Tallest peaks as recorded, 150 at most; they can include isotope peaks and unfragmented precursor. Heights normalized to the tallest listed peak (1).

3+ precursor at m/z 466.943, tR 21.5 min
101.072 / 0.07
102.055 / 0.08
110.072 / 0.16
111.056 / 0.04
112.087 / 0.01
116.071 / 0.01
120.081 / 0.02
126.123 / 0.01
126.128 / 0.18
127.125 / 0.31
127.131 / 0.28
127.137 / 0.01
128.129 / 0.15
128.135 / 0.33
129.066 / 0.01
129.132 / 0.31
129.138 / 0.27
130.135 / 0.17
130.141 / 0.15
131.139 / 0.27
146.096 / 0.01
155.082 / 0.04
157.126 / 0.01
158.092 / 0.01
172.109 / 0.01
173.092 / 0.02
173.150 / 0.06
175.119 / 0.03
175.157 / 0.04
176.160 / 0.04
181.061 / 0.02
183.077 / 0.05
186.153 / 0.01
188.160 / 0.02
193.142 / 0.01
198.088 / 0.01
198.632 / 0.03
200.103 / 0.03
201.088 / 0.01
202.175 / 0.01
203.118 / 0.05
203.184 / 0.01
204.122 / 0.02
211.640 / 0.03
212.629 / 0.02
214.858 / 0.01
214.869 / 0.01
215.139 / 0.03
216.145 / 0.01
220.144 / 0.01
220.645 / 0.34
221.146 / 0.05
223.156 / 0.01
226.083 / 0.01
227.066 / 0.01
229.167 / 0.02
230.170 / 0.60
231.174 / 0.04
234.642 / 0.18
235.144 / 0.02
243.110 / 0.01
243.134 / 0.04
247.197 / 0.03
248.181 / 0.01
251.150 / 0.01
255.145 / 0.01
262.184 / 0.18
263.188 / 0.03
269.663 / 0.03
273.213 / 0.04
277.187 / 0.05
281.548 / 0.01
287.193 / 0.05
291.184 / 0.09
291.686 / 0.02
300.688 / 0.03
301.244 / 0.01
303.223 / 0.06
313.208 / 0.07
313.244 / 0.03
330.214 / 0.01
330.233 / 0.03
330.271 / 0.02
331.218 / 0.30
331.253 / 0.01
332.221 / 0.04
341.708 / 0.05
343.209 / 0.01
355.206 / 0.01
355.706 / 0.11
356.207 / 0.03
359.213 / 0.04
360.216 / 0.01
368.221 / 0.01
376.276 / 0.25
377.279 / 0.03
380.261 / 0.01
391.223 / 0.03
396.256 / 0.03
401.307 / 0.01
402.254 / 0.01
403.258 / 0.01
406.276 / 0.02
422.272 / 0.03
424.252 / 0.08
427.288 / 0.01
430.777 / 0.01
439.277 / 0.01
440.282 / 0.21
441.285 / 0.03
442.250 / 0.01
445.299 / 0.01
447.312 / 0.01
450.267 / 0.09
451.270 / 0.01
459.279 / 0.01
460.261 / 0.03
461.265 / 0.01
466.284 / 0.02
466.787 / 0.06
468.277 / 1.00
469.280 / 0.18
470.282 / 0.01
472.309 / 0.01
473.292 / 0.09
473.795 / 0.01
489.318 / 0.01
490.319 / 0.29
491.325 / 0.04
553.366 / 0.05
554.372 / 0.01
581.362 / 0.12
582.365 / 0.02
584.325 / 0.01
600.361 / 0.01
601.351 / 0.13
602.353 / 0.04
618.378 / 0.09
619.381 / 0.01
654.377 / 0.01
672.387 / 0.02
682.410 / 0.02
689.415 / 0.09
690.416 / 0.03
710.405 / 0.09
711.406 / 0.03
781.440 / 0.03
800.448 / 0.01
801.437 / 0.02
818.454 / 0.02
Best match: (+229.16)-THLEAQNK(+229.16) (confidence 80%); (+229.16)-THIEAQNK(+229.16) (confidence 15%)
Peak labels for the leading candidate: 230.170 cleaved tag, 128.135 tag reporter, 127.125 tag reporter, 129.132 tag reporter, 331.218 b1, 490.319 y2, 127.131 tag reporter, 131.139 tag reporter, 129.138 tag reporter, 376.276 y1, 440.282 a2, 234.642 b2 2+, 126.128 tag reporter, 130.135 tag reporter, 110.072 imm. H, 128.129 tag reporter, 130.141 tag reporter, 601.351 y3-NH3, 581.362 b3, 355.706 b4 2+, 710.405 b4, 689.415 y4, 618.378 y3, 473.292 y2-NH3, 450.267 b2-H2O, 291.184 b3 2+, 102.055 imm. E, 101.072 imm. Q, 303.223 a1, 183.077 int EA-H2O, 553.366 a3, 243.134 int LE, 332.221 b1 isotope, 491.325 y2 isotope, 602.353 y3-NH3 isotope, 231.174 cleaved tag isotope, 391.223 b5 2+, 215.139 int LE-CO, 356.207 b4 2+ isotope, 781.440 b5, 441.285 a2 isotope, 377.279 y1 isotope, 200.103 int AQ, 690.416 y4 isotope, 711.406 b4 isotope, 682.410 a4, 235.144 b2 2+ isotope, 672.387 y4-NH3, 801.437 y5-NH3, 818.454 y5, 582.365 b3 isotope, 291.686 b3 2+ isotope, 173.092 int EA-CO, 800.448 y5-H2O, 127.137 tag reporter, 243.110 int QN, 619.381 y3 isotope, 251.150 int HL, 451.270 b2-H2O isotope, 216.145 int LE-CO isotope, 201.088 int EA, 472.309 y2-H2O, 554.372 a3 isotope, 126.123 tag reporter, 223.156 int HL-CO, 172.109 int AQ-CO

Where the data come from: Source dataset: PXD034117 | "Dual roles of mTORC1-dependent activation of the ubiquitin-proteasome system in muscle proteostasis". The sample comes from Mus musculus. Experimental condition: material: skeletal muscle. Enzyme used for proteolysis: trypsin. The mass spectrometer was Q Exactive HF.